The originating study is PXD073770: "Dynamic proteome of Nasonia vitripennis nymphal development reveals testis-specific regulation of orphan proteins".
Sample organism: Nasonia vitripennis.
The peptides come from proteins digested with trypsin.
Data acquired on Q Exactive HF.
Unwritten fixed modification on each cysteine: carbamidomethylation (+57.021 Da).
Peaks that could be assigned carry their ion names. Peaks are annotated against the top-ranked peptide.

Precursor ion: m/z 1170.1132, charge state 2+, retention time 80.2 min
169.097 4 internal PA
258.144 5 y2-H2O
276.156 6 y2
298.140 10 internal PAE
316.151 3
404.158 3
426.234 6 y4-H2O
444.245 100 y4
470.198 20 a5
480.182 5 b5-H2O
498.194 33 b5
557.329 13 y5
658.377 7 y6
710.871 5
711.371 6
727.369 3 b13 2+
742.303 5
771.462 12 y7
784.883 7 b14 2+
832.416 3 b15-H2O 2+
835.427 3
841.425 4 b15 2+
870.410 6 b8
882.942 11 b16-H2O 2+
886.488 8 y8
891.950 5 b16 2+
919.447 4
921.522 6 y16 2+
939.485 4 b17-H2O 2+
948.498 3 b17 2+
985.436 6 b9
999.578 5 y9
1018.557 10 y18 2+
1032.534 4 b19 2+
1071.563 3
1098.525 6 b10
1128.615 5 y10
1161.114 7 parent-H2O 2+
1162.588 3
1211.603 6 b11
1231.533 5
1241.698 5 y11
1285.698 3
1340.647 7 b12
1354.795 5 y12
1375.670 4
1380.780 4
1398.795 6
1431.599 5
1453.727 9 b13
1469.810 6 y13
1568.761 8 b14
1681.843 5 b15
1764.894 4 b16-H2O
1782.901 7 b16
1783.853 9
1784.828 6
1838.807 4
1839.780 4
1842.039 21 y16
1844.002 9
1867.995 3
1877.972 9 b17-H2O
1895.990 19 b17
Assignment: TSDGHPFKDILEIDLTLPAEK
Confidence: 99%
Not ruled out: none in contention
Calculated mass: 2338.2056 Da; Precursor error: +2.7 ppm; Intensity explained: 82%; Cleavages seen: 13 of 20; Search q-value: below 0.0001; Order taken from the database: T1-D3, G4-H5, P6-K8, P18-A19, E20-K21